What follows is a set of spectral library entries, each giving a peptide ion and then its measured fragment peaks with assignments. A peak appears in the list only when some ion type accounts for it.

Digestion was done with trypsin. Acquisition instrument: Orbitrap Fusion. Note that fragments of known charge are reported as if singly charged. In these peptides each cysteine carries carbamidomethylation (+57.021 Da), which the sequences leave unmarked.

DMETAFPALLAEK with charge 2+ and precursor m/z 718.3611
> 120.0808,30 "imm. F"
> 129.1021,16 "y1-H2O+"
> 147.1125,10 "y1+"
> 219.0798,100 "a2+"
> 247.0735,71 "b2+"
> 282.1824,17 "internal PAL"
> 347.1913,11 "y3+"
> 459.1547,11 "b4-H2O+"
> 741.4440,49 "y7+"
> 888.5258,12 "y8+"
> 959.5375,18 "y9+"
ID confidence: 99%

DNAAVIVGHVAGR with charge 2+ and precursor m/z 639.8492
> 110.0717,23 "imm. H"
> 175.1195,31 "y1+"
> 202.0816,6 "a2+"
> 212.0634,11 "b2-H2O+"
> 230.0775,71 "b2+"
> 301.1138,94 "b3+"
> 303.1775,16 "y3+"
> 355.1250,15 "b4-NH3+"
> 372.1530,59 "b4+"
> 471.2158,13 "b5+"
> 539.3029,20 "y5+"
> 596.3242,65 "y6+"
> 695.3935,67 "y7+"
> 808.4786,100 "y8+"
> 907.5457,70 "y9+"
> 978.5774,28 "y10+"
ID confidence: 99%

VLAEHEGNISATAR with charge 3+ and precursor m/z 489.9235
> 110.0714,82 "imm. H"
> 158.0914,10 "y1-NH3+"
> 175.1189,57 "y1+"
> 185.1650,100 "a2+"
> 213.1600,16 "b2+"
> 244.1301,18 "y5-H2O++"
> 338.1439,22 "internal AEH"
> 347.2027,12 "y3+"
> 418.2395,42 "y4+"
> 467.1857,8 "internal AEHE"
> 505.2740,90 "y5+"
> 528.2622,30 "y10++"
> 603.2979,19 "b12-NH3++"
> 628.2952,14 "y12++"
> 732.4050,8 "y7+"
> 789.4222,61 "y8+"
> 850.4006,23 "b8+"
> 918.4541,32 "y9+"
ID confidence: 99%